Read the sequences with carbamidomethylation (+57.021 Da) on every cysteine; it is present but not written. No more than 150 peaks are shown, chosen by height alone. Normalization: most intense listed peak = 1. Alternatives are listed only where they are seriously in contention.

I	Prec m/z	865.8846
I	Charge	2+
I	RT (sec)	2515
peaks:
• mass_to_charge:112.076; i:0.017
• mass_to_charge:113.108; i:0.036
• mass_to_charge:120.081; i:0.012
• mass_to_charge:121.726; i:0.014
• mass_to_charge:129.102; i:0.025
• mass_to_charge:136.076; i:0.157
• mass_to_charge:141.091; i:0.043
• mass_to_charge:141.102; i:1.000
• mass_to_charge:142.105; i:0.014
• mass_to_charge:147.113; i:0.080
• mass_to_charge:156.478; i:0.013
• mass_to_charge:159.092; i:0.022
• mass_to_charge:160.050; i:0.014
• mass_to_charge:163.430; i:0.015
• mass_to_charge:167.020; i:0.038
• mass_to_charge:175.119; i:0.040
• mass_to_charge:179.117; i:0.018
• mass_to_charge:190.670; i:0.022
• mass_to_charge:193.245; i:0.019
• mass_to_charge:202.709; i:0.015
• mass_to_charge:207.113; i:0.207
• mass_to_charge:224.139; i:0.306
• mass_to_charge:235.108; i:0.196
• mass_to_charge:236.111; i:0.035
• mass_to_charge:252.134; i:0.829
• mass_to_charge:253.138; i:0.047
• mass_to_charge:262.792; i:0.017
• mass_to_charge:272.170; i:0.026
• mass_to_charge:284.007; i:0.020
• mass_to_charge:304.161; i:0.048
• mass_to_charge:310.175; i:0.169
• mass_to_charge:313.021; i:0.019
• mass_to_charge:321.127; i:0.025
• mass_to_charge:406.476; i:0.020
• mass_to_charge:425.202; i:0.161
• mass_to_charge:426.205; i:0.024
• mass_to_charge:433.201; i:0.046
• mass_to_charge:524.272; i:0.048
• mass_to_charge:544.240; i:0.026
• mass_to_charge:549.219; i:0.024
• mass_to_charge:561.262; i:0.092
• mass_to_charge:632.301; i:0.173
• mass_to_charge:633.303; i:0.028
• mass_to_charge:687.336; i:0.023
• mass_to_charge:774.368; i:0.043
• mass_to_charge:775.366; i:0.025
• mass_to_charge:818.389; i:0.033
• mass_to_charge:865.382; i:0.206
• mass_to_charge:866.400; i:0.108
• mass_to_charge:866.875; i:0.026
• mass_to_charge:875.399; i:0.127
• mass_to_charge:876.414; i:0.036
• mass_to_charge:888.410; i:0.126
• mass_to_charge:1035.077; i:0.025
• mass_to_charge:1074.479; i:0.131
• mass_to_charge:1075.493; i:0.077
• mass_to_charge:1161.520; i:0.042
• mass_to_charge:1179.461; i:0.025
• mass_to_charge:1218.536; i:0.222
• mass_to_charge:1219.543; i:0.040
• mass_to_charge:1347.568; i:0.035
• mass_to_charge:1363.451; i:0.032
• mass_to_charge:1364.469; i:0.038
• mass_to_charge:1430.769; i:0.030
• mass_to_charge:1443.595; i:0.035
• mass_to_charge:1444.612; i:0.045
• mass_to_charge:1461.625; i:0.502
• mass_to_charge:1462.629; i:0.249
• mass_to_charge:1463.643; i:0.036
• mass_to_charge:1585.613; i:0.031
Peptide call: (+42.01)-VQNEGSWNSYVDYK
Confidence: confident
Modified residues: acetylation on the N-terminus
Chemical formula: C77H107N19O27
Theoretical neutral mass: 1729.7584 Da
Precursor error: -2.2 ppm
Residues the ladder does not order: V1-Q2
Peak annotations: y1 147.113, y2 310.175, y3 425.202, y4 524.272, y5 687.336, y6 774.368, y7 888.410, y8 1074.479, y9 1161.520, y10 1218.536, y11 1347.568, y12 1461.625, y1-H2O 129.102, y12-H2O 1443.595, y12-NH3 1444.612, b2-H2O 252.134, immonium Y 136.076, immonium W 159.092, b2-H2O+i 253.138, y3+i 426.205, y6+i 775.366, y10+i 1219.543, y12+i 1462.629, y12+2i 1463.643

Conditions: Sample: Homo sapiens. Cleaved with trypsin. Ion dissociation was performed by HCD.